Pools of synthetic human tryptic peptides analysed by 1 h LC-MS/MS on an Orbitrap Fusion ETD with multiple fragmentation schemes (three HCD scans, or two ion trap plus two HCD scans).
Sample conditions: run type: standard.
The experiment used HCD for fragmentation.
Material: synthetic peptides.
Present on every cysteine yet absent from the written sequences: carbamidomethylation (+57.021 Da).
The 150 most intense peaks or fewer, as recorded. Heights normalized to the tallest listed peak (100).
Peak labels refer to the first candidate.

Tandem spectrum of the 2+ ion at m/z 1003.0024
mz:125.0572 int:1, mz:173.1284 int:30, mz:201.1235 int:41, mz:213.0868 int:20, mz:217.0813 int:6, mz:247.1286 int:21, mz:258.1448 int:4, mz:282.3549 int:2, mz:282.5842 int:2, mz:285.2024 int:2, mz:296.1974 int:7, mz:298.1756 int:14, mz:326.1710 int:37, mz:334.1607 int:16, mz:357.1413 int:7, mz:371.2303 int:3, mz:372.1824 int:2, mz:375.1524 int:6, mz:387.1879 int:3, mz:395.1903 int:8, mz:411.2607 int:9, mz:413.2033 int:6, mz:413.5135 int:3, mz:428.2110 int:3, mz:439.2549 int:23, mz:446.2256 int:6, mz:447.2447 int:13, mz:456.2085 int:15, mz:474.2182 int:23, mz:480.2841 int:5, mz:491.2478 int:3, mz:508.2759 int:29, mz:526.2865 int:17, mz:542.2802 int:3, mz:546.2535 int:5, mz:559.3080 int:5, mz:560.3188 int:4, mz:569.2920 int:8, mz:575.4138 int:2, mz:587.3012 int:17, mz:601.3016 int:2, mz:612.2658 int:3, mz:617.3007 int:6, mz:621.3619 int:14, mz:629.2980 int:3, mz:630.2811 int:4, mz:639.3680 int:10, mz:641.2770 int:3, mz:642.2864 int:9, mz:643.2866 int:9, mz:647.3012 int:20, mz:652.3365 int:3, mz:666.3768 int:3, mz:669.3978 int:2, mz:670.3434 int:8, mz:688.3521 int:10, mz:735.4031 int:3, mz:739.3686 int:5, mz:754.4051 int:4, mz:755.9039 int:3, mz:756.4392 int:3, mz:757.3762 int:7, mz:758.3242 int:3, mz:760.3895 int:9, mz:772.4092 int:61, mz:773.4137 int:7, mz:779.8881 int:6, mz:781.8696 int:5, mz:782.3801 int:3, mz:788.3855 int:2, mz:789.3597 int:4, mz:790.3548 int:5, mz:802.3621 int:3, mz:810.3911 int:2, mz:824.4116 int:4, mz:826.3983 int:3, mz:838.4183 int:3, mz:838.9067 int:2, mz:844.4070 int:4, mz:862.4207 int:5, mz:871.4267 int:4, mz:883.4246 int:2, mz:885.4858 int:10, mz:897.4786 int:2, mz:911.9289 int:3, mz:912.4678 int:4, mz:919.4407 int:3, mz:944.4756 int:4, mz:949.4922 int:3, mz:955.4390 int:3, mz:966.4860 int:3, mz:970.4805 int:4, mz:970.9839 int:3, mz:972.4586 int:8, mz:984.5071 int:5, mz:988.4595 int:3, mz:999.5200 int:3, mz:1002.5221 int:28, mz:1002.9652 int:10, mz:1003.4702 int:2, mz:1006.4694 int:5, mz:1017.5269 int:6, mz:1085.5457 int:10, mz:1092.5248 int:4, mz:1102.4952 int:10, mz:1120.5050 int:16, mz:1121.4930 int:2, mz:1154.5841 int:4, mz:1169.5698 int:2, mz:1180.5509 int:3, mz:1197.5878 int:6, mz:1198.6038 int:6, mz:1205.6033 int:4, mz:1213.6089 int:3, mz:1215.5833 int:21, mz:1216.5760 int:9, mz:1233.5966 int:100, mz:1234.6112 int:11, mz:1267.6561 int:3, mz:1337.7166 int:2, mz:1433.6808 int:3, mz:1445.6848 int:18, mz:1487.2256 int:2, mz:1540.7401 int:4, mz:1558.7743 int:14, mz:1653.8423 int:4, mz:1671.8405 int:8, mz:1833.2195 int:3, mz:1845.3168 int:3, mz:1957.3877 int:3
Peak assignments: 247.1286 y2 +LD; 334.1607 y3 +S; 447.2447 y4 +I; 560.3188 y5 +I; 772.4092 y7 +PD; 885.4858 y8 +I; 999.5200 y9 +N; 217.0813 b2 +SE; 375.1524 b4 +TG; 474.2182 b5 +V; 587.3012 b6 +I; 688.3521 b7 +T; 862.4207 b9 +SS; 919.4407 b10 +G; 1006.4694 b11 +S; 1120.5050 b12 +N; 1233.5966 b13 +I; 1445.6848 b15 +PD; 1558.7743 b16 +I; 1671.8405 b17 +I; 754.4051 y7-H2O; 1213.6089 y12-NH3; 357.1413 b4-H2O; 456.2085 b5-H2O; 569.2920 b6-H2O; 670.3434 b7-H2O; 757.3762 b8-H2O; 844.4070 b9-H2O; 988.4595 b11-H2O; 1102.4952 b12-H2O; 1215.5833 b13-H2O; 1540.7401 b16-H2O; 1653.8423 b17-H2O; 446.2256 a5; 559.3080 a6; 1205.6033 a13; 173.1284 internal IS-CO; 201.1235 internal IS; 213.0868 internal PD; 258.1448 internal TGV; 326.1710 internal IPD; 371.2303 internal TGVI; 387.1879 internal ETGV; 439.2549 internal IPDI; 526.2865 internal PDIIS; 639.3680 internal PDIISL; 773.4137 y7 13C; 1216.5760 b13-H2O 13C
First choice: SETGVITSSGSNIPDIISLD
Confidence: 0.99
Calculated monoisotopic mass: 2003.9899 Da
Mass error: +0.2 ppm
Intensity explained: 62%